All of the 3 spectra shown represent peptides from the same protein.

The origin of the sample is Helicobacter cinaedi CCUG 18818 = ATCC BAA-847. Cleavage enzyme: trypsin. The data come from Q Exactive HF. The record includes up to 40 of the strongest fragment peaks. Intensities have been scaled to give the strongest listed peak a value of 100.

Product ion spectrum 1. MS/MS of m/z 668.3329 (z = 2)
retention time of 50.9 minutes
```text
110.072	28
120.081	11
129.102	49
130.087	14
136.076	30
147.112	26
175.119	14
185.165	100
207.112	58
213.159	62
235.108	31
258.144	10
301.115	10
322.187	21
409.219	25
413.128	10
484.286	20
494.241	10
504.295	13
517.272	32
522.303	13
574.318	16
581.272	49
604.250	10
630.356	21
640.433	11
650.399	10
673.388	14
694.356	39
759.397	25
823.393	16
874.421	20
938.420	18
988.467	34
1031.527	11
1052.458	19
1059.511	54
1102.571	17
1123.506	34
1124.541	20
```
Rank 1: VLANDEISTM[+15.9949]AR
Posterior probability: 99%
Could also be: n/a
Labelled peaks: 175.12: y1 +R, 494.24: y4 +TM[+15.9949]A, 581.27: y5 +S, 694.36: y6 +I, 823.39: y7 +E, 938.42: y8 +D, 1052.46: y9 +N, 1123.51: y10 +A, 213.16: b2 +VL, 517.27: y5-CH4SO, 630.36: y6-CH4SO, 759.40: y7-CH4SO, 874.42: y8-CH4SO, 988.47: y9-CH4SO, 1059.51: y10-CH4SO, 185.17: a2, 301.12: AND internal

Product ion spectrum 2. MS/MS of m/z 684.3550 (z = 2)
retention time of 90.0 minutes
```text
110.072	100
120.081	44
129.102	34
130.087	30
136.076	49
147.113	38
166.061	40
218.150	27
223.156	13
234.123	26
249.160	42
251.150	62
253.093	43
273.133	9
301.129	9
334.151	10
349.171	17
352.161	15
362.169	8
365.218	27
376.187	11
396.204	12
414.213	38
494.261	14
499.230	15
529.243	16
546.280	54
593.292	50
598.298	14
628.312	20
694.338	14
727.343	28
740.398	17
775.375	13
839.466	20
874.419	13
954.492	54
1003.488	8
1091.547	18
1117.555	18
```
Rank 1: YIHDVFVEFAK
Posterior probability: 99%
Could also be: n/a
Labelled peaks: 147.11: y1 +K, 218.15: y2 +A, 365.22: y3 +F, 494.26: y4 +E, 740.40: y6 +FV, 839.47: y7 +V, 954.49: y8 +D, 1091.55: y9 +H, 546.28: y9^2, 414.21: b3 +YIH, 529.24: b4 +D, 628.31: b5 +V, 775.38: b6 +F, 1003.49: b8 +VE, 129.10: y1-H2O, 130.09: y1-NH3, 396.20: b3-H2O, 249.16: a2, 223.16: IH-CO internal, 251.15: IH internal, 253.09: HD internal, 352.16: HDV internal, 362.17: DVF internal, 376.19: FVE internal, 499.23: HDVF internal, 110.07: Imm-H, 120.08: Imm-F, 136.08: Imm-Y

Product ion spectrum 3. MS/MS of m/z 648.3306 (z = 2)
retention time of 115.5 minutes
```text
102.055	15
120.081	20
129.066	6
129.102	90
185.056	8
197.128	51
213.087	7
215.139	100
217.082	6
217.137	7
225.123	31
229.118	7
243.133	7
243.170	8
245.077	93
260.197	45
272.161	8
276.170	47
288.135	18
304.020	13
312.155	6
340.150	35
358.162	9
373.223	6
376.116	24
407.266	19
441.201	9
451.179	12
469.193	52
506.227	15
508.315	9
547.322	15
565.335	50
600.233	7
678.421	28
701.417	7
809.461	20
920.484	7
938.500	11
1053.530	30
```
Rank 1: ELDEMIGTFKI
Posterior probability: 99%
Could also be: n/a
Labelled peaks: 260.20: y2 +KI, 407.27: y3 +F, 508.32: y4 +T, 565.34: y5 +G, 678.42: y6 +I, 809.46: y7 +M, 938.50: y8 +E, 1053.53: y9 +D, 243.13: b2 +EL, 358.16: b3 +D, 243.17: y2-NH3, 547.32: y5-H2O, 920.48: y8-H2O, 225.12: b2-H2O, 340.15: b3-H2O, 469.19: b4-H2O, 600.23: b5-H2O, 102.06: a1, 215.14: a2, 217.08: DE-CO internal, 229.12: LD internal, 245.08: DE internal, 272.16: IGT internal, 276.17: FK internal, 376.12: DEM internal, 120.08: Imm-F

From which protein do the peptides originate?
Methyl-accepting chemotaxis protein (HCBAA847_2185, A0AAI8MPP3).

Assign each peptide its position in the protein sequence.
VLANDEISTMAR (366-377), YIHDVFVEFAK (385-395), ELDEMIGTFKI (658-668).

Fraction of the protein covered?
5% of the sequence (34 out of 668 residues).